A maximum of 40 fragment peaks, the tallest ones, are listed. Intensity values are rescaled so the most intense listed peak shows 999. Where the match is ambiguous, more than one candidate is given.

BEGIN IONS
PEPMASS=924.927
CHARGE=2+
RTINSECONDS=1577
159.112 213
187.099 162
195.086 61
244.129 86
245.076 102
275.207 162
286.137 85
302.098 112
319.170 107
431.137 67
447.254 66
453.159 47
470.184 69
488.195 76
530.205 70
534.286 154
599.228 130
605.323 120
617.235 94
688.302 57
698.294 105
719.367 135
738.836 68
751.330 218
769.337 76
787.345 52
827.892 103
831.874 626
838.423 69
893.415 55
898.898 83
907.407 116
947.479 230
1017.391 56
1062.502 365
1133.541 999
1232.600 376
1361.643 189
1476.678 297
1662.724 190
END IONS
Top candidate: SVGEDEVADDLNASGDKK
Confidence in the match: 0.99
Mods: none | Molecular formula: C74H121N21O34 | Monoisotopic mass: 1847.8385 Da | Intensity explained: 82% | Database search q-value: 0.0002 | Residues the ladder does not order: S1-V2, G15-D16
Peak identities: 159.112 = a2, 244.129 = b3, 245.076 = ED internal, 275.207 = y2, 286.137 = VGE internal, 302.098 = GED internal, 431.137 = GEDE internal, 447.254 = y4, 470.184 = b5-H2O, 488.195 = b5, 534.286 = y5, 599.228 = b6-H2O, 605.323 = y6, 617.235 = b6, 698.294 = b7-H2O, 719.367 = y7, 738.836 = y14 2+, 769.337 = b8-H2O, 787.345 = b8, 831.874 = y16 2+, 947.479 = y9, 1017.391 = b10, 1062.502 = y10, 1133.541 = y11, 1232.600 = y12, 1361.643 = y13, 1476.678 = y14, 1662.724 = y16

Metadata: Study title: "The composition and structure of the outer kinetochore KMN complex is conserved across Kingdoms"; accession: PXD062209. Species: Arabidopsis thaliana. Protease used: trypsin. Tandem mass spectra were obtained on Q Exactive.